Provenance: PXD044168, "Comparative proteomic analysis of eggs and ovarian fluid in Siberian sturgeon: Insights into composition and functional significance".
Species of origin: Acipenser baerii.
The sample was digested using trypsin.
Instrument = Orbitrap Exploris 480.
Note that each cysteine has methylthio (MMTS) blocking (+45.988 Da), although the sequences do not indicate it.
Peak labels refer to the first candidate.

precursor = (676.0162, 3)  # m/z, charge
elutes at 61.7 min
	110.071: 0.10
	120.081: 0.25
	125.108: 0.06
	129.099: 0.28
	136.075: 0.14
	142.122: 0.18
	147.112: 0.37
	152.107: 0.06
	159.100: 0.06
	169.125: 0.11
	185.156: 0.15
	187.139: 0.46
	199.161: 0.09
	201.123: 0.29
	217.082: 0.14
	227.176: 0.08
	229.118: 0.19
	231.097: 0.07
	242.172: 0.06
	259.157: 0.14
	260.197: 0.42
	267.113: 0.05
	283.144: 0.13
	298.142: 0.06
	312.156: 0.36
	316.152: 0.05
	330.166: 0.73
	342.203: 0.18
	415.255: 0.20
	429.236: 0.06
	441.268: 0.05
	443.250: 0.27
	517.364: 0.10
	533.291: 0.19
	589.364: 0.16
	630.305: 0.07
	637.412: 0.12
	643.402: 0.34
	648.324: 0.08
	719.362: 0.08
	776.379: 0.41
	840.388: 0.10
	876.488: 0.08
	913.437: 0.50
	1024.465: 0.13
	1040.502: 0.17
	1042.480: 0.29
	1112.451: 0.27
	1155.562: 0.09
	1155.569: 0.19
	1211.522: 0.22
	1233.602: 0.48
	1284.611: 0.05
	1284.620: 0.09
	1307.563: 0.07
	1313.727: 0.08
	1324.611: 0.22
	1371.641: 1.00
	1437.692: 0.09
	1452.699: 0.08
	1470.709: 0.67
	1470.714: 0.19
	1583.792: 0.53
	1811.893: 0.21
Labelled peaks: 147.112 y1; 260.197 y2; 533.291 y5; 648.324 y6; 719.362 y7; 776.379 y8; 913.437 y9; 1042.480 y10; 1155.562 y11; 1284.611 y12; 1371.641 y13; 1470.709 y14; 1583.792 y15; 1811.893 y17; 330.166 b3; 443.250 b4; 630.305 y6-H2O; 316.152 y6-NH3++; 1024.465 y10-H2O; 1452.699 y14-H2O; 312.156 b3-H2O; 415.255 a4; 201.123 int DI-CO; 217.082 int TD; 227.176 int II; 229.118 int DI; 342.203 int DII; 429.236 int IVSE; 441.268 int DIIV; 110.071 Imm-H
Possible peptides:
- LTDIIVSEIEHGADGTDIK (0.99)
Mods: none; Precursor error: +0.1 ppm; Share of listed intensity explained: 60%; Observed mass: 2025.027 Da